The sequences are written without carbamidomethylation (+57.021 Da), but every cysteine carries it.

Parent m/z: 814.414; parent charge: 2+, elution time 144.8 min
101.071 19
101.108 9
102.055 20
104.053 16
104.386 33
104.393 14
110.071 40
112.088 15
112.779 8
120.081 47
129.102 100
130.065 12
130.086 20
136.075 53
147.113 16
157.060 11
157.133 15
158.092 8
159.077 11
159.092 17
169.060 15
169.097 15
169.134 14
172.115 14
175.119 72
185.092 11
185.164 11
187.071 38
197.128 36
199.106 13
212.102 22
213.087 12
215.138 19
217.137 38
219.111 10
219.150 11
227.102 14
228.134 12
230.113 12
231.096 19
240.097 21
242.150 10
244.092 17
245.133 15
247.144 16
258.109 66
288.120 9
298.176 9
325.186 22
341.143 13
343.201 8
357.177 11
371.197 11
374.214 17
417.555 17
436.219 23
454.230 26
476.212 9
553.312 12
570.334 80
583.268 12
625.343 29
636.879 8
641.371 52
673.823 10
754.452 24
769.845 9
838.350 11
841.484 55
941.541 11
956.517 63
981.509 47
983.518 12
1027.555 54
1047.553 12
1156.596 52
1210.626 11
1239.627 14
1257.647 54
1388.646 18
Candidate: EGALTEADSLAPVAQR (99%)
Modified residues: none
Chemical formula: C68H114N20O26
Theoretical neutral mass: 1626.8213 Da
Intensity explained: 51%
Cleavages seen: 12 of 15
Residues the ladder does not order: E1-G2, P12-V13, A14-Q15
Interpreted peaks:
* 101.071 = Q immonium
* 102.055 = a1
* 112.088 = R-NH3 immonium
* 158.092 = y1-NH3
* 159.077 = a2
* 169.060 = b2-H2O
* 169.097 = AP internal
* 169.134 = PV-CO internal
* 175.119 = y1
* 187.071 = b2
* 197.128 = PV internal
* 213.087 = TE-H2O internal
* 215.138 = LT internal
* 230.113 = a3
* 231.096 = TE internal
* 240.097 = b3-H2O
* 242.150 = GAL internal
* 258.109 = b3
* 371.197 = b4
* 374.214 = y3
* 454.230 = b5-H2O
* 553.312 = y5-NH3
* 570.334 = y5
* 583.268 = b6-H2O
* 641.371 = y6
* 754.452 = y7
* 841.484 = y8
* 956.517 = y9
* 1027.555 = y10
* 1156.596 = y11
* 1239.627 = y12-H2O
* 1257.647 = y12

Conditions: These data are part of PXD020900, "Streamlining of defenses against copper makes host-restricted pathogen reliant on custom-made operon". This sample is of Bordetella bronchiseptica origin. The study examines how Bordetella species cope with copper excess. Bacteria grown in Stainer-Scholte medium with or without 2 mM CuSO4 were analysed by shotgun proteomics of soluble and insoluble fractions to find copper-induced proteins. Conditions of this sample: material: cells; medium: Stainer-Scholte medium. The sample was digested using trypsin. Which instrument? Q Exactive.